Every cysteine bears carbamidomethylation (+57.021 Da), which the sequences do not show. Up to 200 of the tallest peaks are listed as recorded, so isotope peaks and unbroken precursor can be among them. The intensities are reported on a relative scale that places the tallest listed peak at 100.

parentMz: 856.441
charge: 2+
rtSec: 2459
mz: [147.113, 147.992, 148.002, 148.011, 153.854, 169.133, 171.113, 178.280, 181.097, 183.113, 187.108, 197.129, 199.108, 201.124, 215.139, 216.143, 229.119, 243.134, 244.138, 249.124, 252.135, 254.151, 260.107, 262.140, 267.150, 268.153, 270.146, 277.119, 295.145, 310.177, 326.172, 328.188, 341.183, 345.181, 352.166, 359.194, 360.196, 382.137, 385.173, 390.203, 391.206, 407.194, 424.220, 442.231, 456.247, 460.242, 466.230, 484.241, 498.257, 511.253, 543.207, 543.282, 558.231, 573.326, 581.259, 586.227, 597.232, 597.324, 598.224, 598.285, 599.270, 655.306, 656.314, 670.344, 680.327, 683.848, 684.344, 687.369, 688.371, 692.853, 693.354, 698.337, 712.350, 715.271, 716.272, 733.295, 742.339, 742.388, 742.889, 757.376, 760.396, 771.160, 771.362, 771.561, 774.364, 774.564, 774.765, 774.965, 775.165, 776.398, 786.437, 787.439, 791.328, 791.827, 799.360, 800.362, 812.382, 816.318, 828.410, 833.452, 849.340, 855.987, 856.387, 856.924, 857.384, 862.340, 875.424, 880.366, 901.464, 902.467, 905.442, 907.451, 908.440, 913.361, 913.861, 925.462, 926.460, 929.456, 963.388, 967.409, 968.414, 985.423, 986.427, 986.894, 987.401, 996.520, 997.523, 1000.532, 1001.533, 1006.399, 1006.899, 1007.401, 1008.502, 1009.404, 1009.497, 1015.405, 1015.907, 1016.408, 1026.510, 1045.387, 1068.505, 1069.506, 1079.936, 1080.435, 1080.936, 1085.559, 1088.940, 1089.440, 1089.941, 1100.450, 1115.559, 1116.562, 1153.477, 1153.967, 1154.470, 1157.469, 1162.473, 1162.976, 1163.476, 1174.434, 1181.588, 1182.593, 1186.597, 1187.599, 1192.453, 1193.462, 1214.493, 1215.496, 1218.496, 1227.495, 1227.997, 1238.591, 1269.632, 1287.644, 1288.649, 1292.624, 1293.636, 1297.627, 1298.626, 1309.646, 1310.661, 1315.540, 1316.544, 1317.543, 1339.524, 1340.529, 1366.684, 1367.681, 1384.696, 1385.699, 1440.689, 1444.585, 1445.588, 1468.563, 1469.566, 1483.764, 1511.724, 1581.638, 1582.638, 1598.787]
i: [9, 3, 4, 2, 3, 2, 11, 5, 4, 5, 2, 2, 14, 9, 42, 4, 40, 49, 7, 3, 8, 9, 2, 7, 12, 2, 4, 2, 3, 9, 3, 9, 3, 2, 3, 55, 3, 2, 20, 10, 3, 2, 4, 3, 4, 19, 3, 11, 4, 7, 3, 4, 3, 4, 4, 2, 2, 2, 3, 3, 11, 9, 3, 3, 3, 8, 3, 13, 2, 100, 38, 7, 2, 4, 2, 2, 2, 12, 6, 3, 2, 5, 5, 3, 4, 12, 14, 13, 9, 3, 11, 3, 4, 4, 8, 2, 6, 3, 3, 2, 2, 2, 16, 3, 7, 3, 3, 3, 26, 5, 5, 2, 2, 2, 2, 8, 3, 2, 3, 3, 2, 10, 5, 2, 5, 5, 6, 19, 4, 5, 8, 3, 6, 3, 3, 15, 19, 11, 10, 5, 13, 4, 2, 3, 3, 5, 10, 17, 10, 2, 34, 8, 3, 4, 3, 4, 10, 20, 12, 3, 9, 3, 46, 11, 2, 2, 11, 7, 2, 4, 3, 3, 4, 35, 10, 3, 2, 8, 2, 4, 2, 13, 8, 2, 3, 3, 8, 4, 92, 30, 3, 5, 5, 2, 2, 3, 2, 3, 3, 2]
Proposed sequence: IDVPTADVDVNLTPDK
Assignment confidence: 99%
Modifications: none
Molecular formula: C74H122N18O28
Calculated mass: 1710.8676 Da
Backbone bonds with an ion: 15 of 15
Protein's organism: Homo sapiens
Residues whose order the peaks leave open: none
Fragment ions:
y13++ 692.853
y13+ 1384.696
y3+ 359.194
y11+ 1186.597
int LT 215.139
b2+ 229.119
y13++ M+1 693.354
y12+ 1287.644
y10+ 1115.559
y13+ M+1 1385.699
y8+ 901.464
int PTAD 385.173
y9+ 1000.532
y4+ 460.242
int PT 199.108
y6+ 687.369
y14++ 742.388
y7+ 786.437
int PT-CO 171.113
y11+ M+1 1187.599
int PTADV 484.241
int PTADVD 599.270
y12+ M+1 1288.649
y1+ 147.113
a2+ 201.124
b3+ 328.188
b3-H2O+ 310.177
y13-H2O++ 683.848
y10+ M+1 1116.562
int PTA-H2O 252.135
y13-H2O+ 1366.684
y2+ 262.140
y14++ M+1 742.889
y8+ M+1 902.467
int PT-H2O 181.097
y13-H2O+ M+1 1367.681
y9+ M+1 1001.533
y5+ 573.326
int PTA 270.146
int LT M+1 216.143
y12-H2O+ 1269.632
y3+ M+1 360.196
y4-H2O+ 442.231
y14+ 1483.764
y13-H2O++ M+1 684.344
y6-NH3+ 670.344
y7+ M+1 787.439
y3-H2O+ 341.183
int VP 197.129
b9-H2O+ 908.440
y6+ M+1 688.371
b7+ 712.350
y15+ 1598.787
int VP-CO 169.133
b6+ 597.324
Probably co-isolated: LEFFGFEDHETGGDEGGSGSSNYK (3+, m/z 856.03): b2+ 243.134, b3+ 390.203, y3+ 424.220, y4+ 511.253, y5+ 598.285, y6+ 655.306, y7+ 742.339, y8+ 799.360, y9+ 856.387, y10+ 985.423, y11+ 1100.450, y12+ 1157.469, y13+ 1214.493, y14+ 1315.540, y15+ 1444.585, y16+ 1581.638

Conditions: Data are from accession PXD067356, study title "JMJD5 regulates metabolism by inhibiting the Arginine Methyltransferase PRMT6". Species listed for the study: Homo sapiens and Mus musculus. Experimental condition: genotype: JMJD5 wild type. Enzyme: trypsin. Mass spectrometer Orbitrap Fusion Lumos, fragmentation HCD.